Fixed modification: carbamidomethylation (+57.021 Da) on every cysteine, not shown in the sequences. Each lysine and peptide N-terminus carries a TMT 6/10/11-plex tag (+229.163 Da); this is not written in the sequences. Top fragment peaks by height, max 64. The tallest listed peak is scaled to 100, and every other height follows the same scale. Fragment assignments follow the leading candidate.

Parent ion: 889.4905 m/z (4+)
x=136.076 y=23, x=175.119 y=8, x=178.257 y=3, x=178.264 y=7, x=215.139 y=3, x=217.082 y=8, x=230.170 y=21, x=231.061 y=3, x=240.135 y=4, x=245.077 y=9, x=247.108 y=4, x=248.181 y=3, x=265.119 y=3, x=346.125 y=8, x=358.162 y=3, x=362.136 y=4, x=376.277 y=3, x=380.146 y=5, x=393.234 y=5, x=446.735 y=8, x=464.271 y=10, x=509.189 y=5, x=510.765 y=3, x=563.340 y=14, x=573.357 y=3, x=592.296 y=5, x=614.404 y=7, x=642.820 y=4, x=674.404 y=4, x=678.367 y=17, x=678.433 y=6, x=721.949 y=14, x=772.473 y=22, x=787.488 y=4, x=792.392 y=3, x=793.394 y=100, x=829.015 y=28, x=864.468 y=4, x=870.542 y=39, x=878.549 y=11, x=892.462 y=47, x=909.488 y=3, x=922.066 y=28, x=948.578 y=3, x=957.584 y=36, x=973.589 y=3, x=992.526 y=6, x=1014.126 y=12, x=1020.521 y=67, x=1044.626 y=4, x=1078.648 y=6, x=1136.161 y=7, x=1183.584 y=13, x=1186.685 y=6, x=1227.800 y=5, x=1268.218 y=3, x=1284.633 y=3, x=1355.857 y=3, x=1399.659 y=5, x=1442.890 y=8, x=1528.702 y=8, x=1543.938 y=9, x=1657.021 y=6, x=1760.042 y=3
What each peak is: 793.394 b5, 1020.521 b7, 892.462 b6, 870.542 y8, 957.584 y16++, 922.066 y15++, 829.015 y13++, 136.076 imm. Y, 772.473 y12++, 230.170 whole tag, 678.367 b4, 563.340 b3, 721.949 y11++, 1183.584 b8, 1014.126 y17++, 878.549 y14++, 464.271 b2, 1543.938 y12, 245.077 DE internal, 346.125 TDE internal, 1528.702 b11, 175.119 y1, 1442.890 y11, 217.082 TD internal, 1136.161 y19++, 614.404 y9++, 1186.685 y20++, 1657.021 y13, 992.526 a7, 1078.648 y18++, 678.433 y10++, 1227.800 y9, 1399.659 b10, 393.234 b1, 509.189 YTDE internal, 380.146 YTD internal, 362.136 YTD-H2O internal, 247.108 YT-H2O internal, 674.404 TSQK internal, 864.468 a6, 1268.218 y21++, 215.139 LT internal, 948.578 y16-H2O++, 231.061 DD internal, 265.119 YT internal, 1355.857 y10, 358.162 DEI internal, 573.357 SQK internal, 1284.633 b9
First choice: YAVDDVQYTDEIASVLTSQKPSALLTLR, 0.99
Calculated monoisotopic mass: 3553.9285 Da
Explained intensity: 92%
Bond coverage: 21 of 27
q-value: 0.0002
Protein: Xaa-Pro dipeptidase (Pepd, A0A9J7GL37)
Protein positions: 125-152
Neutral mass: 3553.933 Da

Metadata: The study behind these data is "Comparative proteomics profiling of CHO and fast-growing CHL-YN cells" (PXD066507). The specimen is from Cricetulus griseus. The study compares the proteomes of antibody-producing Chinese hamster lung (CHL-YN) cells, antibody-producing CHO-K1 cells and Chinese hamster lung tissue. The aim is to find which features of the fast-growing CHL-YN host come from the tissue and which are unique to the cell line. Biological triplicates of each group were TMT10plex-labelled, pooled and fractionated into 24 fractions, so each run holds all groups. Conditions of this sample: tmt channels: CHO-K1-IgG cells, CHL-YN-IgG cells, lung tissue (triplicates); fraction: 12. Cleaved with trypsin. MS2 spectra: HCD, acquired on Orbitrap Fusion Lumos.